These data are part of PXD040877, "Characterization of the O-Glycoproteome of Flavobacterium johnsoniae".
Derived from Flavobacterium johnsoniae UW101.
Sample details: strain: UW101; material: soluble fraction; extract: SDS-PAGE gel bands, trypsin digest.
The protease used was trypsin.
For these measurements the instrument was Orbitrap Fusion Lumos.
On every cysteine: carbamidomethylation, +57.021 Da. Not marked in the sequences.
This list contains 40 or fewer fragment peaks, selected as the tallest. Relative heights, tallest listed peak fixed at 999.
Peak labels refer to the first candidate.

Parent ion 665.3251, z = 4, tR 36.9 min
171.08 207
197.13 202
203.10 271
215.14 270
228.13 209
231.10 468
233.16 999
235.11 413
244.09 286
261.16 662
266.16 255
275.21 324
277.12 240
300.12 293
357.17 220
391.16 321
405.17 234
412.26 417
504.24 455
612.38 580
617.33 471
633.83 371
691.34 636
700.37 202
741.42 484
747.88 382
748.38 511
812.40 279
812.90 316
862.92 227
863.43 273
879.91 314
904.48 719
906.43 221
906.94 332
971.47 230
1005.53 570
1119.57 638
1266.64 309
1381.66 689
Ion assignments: 197.13 = internal-LT-H2O | 203.10 = internal-TE-CO | 215.14 = internal-LT | 228.13 = internal-NL | 231.10 = internal-TE | 233.16 = a2+ | 244.09 = internal-EN | 261.16 = b2+ | 266.16 = internal-HK | 275.21 = y2+ | 277.12 = internal-FE | 357.17 = internal-ENL | 391.16 = internal-FEN | 412.26 = y3+ | 504.24 = b4+ | 612.38 = y5+ | 617.33 = b5+ | 633.83 = y10++ | 691.34 = y11++ | 700.37 = b6-H2O+ | 741.42 = y6+ | 747.88 = y12++ | 748.38 = y12++ isotope | 812.40 = y13++ | 812.90 = y13++ isotope | 862.92 = y14++ | 863.43 = y14++ isotope | 904.48 = y7+ | 1005.53 = y8+ | 1119.57 = y9+ | 1266.64 = y10+ | 1381.66 = y11+
Top hit: LFENLTESTEIDFNTYESLHKK
Probability: 99%
Also possible: none
Chemical formula: C119H180N28O41
Cleavages seen: 15 of 21
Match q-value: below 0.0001
Neutral mass: 2657.271 Da
Order not shown by the fragments: L1-F2, E3-N4, T6-S8, S18-L19